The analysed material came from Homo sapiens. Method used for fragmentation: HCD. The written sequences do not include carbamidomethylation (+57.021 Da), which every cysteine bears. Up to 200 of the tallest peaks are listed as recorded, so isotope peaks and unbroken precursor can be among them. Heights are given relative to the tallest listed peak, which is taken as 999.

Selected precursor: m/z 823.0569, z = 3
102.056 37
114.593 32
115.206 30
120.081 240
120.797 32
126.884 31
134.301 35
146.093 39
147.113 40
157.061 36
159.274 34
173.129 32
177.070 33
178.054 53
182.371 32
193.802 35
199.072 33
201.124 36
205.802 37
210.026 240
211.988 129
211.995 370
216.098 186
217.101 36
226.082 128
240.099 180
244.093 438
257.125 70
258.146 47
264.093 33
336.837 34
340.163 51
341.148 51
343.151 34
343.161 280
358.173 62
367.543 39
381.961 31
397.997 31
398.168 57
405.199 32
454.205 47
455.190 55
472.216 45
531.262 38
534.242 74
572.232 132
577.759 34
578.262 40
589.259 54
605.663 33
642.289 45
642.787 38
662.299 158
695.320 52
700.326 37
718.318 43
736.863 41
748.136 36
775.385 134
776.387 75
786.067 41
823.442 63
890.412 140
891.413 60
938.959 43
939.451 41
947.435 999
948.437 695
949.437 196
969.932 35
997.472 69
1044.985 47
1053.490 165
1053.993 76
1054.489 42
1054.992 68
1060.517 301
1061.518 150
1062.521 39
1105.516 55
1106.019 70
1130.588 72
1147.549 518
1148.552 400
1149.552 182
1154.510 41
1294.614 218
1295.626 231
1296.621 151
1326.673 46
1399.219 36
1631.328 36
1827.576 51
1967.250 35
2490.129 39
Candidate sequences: {"(+43.01)-MGNKNEVNDKFSIGDLQEEEK": "95%"}
Matched intensity: 56%; Source protein: MAP3K12-binding inhibitory protein 1 (MBIP, Q9NS73); Location: 109-129; Protein's organism: Homo sapiens; Precursor neutral mass: 2466.149 Da; Residues whose order the peaks leave open: M1-K4, N5-K10
What each peak is: 102.056 is immonium E; 120.081 is immonium F; 147.113 is y(1); 258.146 is y(2)-H2O; 343.161 is internal-NEV; 358.173 is internal-NDK; 405.199 is y(3); 534.242 is y(4); 578.262 is b(10)-H2O^2+; 662.299 is y(5); 695.320 is b(12)-H2O^2+; 775.385 is y(6); 776.387 is y(6) isotope; 890.412 is y(7); 891.413 is y(7) isotope; 947.435 is y(8); 948.437 is y(8) isotope; 949.437 is y(8) 2nd isotope; 997.472 is y(17)^2+; 1060.517 is y(9); 1061.518 is y(9) isotope; 1062.521 is y(9) 2nd isotope; 1147.549 is y(10); 1148.552 is y(10) isotope; 1149.552 is y(10) 2nd isotope; 1294.614 is y(11); 1295.626 is y(11) isotope; 1296.621 is y(11) 2nd isotope